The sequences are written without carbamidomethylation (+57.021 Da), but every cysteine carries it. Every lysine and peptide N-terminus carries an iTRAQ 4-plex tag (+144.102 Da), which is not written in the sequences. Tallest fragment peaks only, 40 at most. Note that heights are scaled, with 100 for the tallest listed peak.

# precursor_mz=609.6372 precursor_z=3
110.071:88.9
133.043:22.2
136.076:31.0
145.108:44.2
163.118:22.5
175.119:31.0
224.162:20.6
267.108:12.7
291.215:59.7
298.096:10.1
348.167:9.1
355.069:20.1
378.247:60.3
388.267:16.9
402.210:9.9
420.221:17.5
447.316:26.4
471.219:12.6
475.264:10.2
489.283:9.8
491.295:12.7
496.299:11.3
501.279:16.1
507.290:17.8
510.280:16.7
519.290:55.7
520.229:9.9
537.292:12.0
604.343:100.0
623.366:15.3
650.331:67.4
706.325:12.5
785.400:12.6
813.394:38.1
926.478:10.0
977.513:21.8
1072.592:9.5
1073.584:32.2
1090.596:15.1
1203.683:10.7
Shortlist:
1. SSTVMYICHPESK (99%)
PTMs: only the fixed ones
Elemental formula: C73[13C]6H127N19[15N]2O24S2
Explained intensity: 66%
Bonds covered: 9 of 12
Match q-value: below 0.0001
Source protein: Endoplasmic reticulum lectin 1 (Erlec1, Q8VEH8)
Location: 208-220
Measured neutral mass: 1825.890 Da
Stretches of unproven order: S1-T3, C8-H9
Ion assignments: 110.071 is immonium H, 133.043 is immonium C(cam), 136.076 is immonium Y, 145.108 is tag ion, 291.215 is y1, 298.096 is internal CH, 378.247 is y2, 402.210 is b3-H2O, 420.221 is b3, 489.283 is y3-H2O, 491.295 is a4, 501.279 is b4-H2O, 507.290 is y3, 519.290 is b4, 604.343 is y4, 650.331 is b5, 785.400 is a6, 813.394 is b6, 926.478 is b7

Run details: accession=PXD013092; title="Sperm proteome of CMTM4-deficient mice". Sample from Mus musculus. Recorded for this sample: material: sperm; itraq mix: Cmtm4 knockout and wild type. Enzymatic digestion was performed using trypsin. Spectra were acquired on Q Exactive.